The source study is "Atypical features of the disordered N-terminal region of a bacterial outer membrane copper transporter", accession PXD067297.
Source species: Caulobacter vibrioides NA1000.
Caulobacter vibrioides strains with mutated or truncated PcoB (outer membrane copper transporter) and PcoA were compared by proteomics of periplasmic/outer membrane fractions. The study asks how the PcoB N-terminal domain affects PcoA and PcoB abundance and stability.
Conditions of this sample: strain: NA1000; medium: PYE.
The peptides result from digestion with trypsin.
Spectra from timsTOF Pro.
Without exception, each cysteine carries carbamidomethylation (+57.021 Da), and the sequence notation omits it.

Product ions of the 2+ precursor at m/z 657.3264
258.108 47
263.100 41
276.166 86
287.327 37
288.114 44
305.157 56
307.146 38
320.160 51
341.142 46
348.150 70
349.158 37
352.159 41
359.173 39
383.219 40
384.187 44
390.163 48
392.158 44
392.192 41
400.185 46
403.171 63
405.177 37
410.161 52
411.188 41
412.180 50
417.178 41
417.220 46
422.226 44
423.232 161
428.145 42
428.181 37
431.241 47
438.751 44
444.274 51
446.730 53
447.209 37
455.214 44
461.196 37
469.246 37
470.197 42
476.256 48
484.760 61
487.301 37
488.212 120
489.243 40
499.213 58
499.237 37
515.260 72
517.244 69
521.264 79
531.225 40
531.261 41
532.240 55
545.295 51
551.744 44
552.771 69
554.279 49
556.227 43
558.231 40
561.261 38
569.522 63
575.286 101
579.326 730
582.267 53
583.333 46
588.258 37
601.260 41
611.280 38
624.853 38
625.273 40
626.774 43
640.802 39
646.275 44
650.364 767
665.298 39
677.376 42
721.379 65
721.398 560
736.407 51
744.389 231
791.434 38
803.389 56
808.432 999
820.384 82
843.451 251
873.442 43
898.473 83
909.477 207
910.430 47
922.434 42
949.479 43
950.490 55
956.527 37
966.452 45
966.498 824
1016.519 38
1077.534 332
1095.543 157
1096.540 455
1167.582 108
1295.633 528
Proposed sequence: FAEGTSAAGVFTR
Confidence: high, 99%
Other candidates: none
Chemical formula: C58H88N16O19 | Bond coverage: 9 of 12 | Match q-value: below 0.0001 | From protein: Arginine biosynthesis bifunctional protein ArgJ (argJ, Q9A3Y4) | Residues: 34-46 | Residues whose order the peaks leave open: F1-A2, G9-V10, T12-R13
Fragment annotation:
internal AEG 258.108
y2 276.166
a3 320.160
b3 348.150
b4 405.177
y3 423.232
y9-NH3(2+) 446.730
b5-H2O 488.212
y12-NH3(2+) 575.286
y5 579.326
b7-H2O 646.275
y6 650.364
y7 721.398
y8 808.432
y9 909.477
y10-NH3 949.479
y10 966.498
y11-H2O 1077.534
y11 1095.543